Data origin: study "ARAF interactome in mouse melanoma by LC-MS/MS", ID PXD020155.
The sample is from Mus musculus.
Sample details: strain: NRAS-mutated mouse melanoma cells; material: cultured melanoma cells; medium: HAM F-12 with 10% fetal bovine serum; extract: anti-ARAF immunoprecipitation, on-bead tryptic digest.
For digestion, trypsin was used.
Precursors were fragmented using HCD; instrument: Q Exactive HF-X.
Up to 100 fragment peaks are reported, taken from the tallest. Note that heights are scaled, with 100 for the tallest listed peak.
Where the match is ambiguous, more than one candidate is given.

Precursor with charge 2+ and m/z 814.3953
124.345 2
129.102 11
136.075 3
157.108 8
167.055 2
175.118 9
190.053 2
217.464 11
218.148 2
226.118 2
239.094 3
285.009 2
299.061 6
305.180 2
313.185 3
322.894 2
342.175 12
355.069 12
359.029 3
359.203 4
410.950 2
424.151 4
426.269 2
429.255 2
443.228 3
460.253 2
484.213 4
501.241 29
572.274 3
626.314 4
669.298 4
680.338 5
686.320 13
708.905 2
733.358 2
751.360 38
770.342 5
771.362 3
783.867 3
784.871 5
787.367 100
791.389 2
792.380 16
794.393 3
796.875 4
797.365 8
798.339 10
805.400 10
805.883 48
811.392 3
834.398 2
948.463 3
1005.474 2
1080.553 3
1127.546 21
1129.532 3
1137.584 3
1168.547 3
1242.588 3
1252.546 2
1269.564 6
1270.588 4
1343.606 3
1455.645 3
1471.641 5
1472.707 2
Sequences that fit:
1. RQTN(+0.98)GYLNGYTPSR, probability 99%
Calculated monoisotopic mass: 1626.7750 Da; Error: +0.6 ppm; Matched intensity: 37%; Measured neutral mass: 1626.776 Da
What each peak is:
* 136.075 = immonium Y
* 157.108 = y(1)-H2O
* 175.118 = y(1)
* 342.175 = y(3)-NH3
* 359.203 = y(3)
* 443.228 = y(4)-NH3
* 460.253 = y(4)
* 484.213 = b(4)-NH3
* 501.241 = b(4)
* 680.338 = y(6)
* 794.393 = y(7)
* 805.400 = precursor-H2O^2
* 805.883 = precursor-NH3^2
* 834.398 = b(7)
* 948.463 = b(8)
* 1005.474 = b(9)
* 1127.546 = y(10)
* 1168.547 = b(10)
* 1242.588 = y(11)
* 1252.546 = b(11)-NH3
* 1269.564 = b(11)
* 1343.606 = y(12)